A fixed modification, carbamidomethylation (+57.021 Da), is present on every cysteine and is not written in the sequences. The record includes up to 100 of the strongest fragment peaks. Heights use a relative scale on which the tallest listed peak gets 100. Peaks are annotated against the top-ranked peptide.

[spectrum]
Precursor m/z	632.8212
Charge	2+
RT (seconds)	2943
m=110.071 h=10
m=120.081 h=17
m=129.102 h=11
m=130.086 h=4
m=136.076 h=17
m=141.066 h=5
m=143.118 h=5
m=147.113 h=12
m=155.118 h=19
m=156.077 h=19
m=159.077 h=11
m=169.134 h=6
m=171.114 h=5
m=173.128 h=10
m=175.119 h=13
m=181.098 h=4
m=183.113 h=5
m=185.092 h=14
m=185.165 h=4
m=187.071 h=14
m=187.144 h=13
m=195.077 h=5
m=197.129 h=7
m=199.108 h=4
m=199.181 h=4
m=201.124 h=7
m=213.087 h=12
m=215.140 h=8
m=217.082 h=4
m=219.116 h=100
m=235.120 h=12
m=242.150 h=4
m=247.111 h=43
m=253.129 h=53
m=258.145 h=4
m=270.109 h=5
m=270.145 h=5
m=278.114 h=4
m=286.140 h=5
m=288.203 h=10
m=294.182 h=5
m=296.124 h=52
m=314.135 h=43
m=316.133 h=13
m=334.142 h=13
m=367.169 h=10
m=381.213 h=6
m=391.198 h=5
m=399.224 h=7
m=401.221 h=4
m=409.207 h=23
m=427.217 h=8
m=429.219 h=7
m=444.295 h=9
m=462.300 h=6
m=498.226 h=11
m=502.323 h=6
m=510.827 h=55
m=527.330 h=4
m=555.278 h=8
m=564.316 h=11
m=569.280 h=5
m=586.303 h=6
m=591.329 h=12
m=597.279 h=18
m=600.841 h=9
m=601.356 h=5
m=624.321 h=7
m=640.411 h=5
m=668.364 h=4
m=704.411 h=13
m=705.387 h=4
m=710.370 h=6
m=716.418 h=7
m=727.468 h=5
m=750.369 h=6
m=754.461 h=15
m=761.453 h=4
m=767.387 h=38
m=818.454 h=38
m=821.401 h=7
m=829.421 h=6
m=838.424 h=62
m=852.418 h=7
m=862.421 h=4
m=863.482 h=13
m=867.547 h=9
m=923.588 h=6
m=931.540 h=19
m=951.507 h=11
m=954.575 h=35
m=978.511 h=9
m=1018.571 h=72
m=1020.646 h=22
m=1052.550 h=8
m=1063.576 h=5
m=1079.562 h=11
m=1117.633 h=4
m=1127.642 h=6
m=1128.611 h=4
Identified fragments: immonium H (110.071); y1 (156.077); a2 (185.092); b2-H2O (195.077); b2 (213.087); y2-H2O (235.120); internal IAG (242.150); y2 (253.129); a3 (286.140); b3-H2O (296.124); b3 (314.135); y3 (367.169); a4 (399.224); internal GIVM (401.221); b4-H2O (409.207); b4 (427.217); b6 (555.278); y5 (597.279); b7 (668.364); y6 (710.370); y7 (767.387); y8-NH3 (821.401); y8 (838.424); y9 (951.507); y10 (1052.550)
Proposed peptide: DPTIAGIVMNPH
Estimated confidence: almost certain
Could also be: none in contention
Mods: none
Formula: C55H89N15O17S
Mass error: -0.2 ppm
Backbone bonds with an ion: 9 of 11
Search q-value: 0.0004
Residues the ladder does not order: D1-P2, V8-M9

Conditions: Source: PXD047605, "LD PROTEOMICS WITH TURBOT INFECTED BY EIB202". The sample analysed here came from Scophthalmus maximus. Recorded for this sample: material: liver lipid droplets; time: 48 hours post-injection; treatment: PBS injection (control). The enzyme used for digestion was trypsin. MS/MS on Q Exactive HF, fragmentation by HCD.